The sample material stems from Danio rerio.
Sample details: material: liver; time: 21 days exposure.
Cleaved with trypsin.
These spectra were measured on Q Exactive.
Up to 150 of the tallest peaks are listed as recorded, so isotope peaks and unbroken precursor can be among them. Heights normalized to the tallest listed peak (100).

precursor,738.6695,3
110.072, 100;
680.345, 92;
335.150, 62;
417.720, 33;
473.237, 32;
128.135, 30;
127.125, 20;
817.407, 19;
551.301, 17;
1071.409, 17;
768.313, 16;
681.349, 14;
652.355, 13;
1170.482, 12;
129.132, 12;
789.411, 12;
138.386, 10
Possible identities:
- (tmt)-GYTEHQVVSTDFNGDC(cam)R | 0.99
PTMs: a TMT 6/10/11-plex tag on the N-terminus and carbamidomethylation on C16 | Molecular formula: C90[13C]4H141N26[15N]O33S | Theoretical neutral mass: 2213.0010 Da | Bond coverage: 8 of 16 | Organism: Danio rerio | Order taken from the database: G1-T3, S9-D11, F12-D15, C16-R17
Peak identities: 110.072 [imm H], 127.125 [reporter ion], 128.135 [reporter ion], 129.132 [reporter ion], 335.150 [y2+], 473.237 [b6++], 551.301 [b3+], 652.355 [a4+], 680.345 [b4+], 681.349 [b4+ 13C], 768.313 [y6+], 789.411 [a5+], 817.407 [b5+], 1071.409 [y9+], 1170.482 [y10+]